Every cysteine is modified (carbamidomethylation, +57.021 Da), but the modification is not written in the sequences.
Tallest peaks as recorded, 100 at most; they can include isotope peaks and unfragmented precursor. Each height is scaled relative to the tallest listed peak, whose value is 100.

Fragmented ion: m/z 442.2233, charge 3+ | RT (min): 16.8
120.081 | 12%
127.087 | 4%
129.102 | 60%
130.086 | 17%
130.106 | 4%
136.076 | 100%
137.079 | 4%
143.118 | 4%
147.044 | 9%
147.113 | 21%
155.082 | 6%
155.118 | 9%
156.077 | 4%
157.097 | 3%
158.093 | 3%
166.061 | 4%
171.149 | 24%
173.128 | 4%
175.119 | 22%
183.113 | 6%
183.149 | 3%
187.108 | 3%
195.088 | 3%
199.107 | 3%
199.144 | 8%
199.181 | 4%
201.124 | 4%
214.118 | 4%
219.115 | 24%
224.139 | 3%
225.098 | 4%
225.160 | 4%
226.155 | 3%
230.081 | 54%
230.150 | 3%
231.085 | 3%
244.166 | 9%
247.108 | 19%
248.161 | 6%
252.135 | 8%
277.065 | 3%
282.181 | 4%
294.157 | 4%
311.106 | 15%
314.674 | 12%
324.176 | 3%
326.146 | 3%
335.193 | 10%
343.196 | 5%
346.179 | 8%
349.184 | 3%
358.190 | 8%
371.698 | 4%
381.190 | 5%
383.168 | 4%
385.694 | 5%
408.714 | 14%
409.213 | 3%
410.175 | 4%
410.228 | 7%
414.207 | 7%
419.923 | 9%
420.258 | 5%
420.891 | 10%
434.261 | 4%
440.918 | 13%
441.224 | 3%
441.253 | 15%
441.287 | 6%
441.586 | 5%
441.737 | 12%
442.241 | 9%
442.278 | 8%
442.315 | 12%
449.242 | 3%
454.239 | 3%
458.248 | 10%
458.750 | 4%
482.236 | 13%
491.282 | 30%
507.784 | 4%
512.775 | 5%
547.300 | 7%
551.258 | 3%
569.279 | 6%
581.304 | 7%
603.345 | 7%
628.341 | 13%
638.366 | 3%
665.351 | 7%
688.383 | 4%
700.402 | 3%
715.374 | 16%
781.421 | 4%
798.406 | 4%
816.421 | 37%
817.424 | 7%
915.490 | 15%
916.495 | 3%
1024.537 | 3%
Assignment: YM[Oxidation]VVTSHGVSTK
Probability correct: 0.99
Lower-ranked matches: none close
Chemical formula: C57H93N15O19S; Calculated monoisotopic mass: 1323.6493 Da; Precursor mass error: -0.9 ppm; Neutral mass: 1323.648 Da; Residues the ladder does not order: none
Fragment assignments:
147.113	y1
248.161	y2
335.193	y3
434.261	y4
491.282	y5
628.341	y6
314.674	y6²⁺
715.374	y7
358.190	y7²⁺
816.421	y8
408.714	y8²⁺
915.490	y9
458.248	y9²⁺
507.784	y10²⁺
581.304	y11²⁺
311.106	b2
410.175	b3
129.102	y1-H2O
130.086	y1-NH3
230.150	y2-H2O
349.184	y7-H2O²⁺
798.406	y8-H2O
449.242	y9-H2O²⁺
247.108	b2-CH4SO
346.179	b3-CH4SO
420.891	p-CH4SO³⁺
157.097	int. GV
171.149	int. VV-CO
173.128	int. VT-CO
183.113	int. VT-H2O
187.108	int. VS
195.088	int. HG
199.144	int. VV
201.124	int. VT
225.098	int. SH
294.157	int. HGV
326.146	int. TSH
381.190	int. SHGV
383.168	int. TSHG
136.076	imm(Y)
130.106	y1-H2O 13C
137.079	imm(Y) 13C
409.213	y8²⁺ 13C
458.750	y9²⁺ 13C
817.424	y8 13C
916.495	y9 13C

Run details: Sample source (organism): Homo sapiens. Experimental condition: clinical group: histologically normal; time: adult; material: natural killer cells; extract: basic reversed-phase peptide fractionation; method: basic reversed-phase fractionation, LTQ Orbitrap Elite; fraction: 09. Fragment ions were generated by HCD.